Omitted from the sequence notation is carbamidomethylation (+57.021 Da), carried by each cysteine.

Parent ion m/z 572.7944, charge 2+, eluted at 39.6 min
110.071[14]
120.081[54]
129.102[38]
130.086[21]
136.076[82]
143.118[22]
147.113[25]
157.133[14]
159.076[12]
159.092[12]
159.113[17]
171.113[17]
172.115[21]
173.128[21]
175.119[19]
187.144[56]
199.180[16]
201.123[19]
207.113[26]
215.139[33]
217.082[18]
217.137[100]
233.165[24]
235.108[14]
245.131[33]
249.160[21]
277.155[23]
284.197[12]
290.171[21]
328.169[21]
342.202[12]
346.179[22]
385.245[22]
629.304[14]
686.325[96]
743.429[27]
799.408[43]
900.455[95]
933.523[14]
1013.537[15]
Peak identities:
imm(Y) 136.076
int IG-CO 143.118
int IG 171.113
y1 175.119
int LT-CO 187.144
int LT 215.139
a2 217.137
b2 245.131
b3-H2O 328.169
b3 346.179
int LTIG 385.245
y4 629.304
y5 686.325
y6 799.408
y7 900.455
y8 1013.537
ID: MLTIGYQYR
How sure: very high, 99%
Alternative assignments: none close
Molecular formula: C52H81N13O14S
Calculated mass: 1143.5747 Da
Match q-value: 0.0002
Residues the ladder does not order: Y6-Y8

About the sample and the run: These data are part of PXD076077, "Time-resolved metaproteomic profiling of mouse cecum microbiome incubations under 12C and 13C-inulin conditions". Protein cleavage by trypsin. Instrument = Orbitrap Fusion; fragmentation = HCD.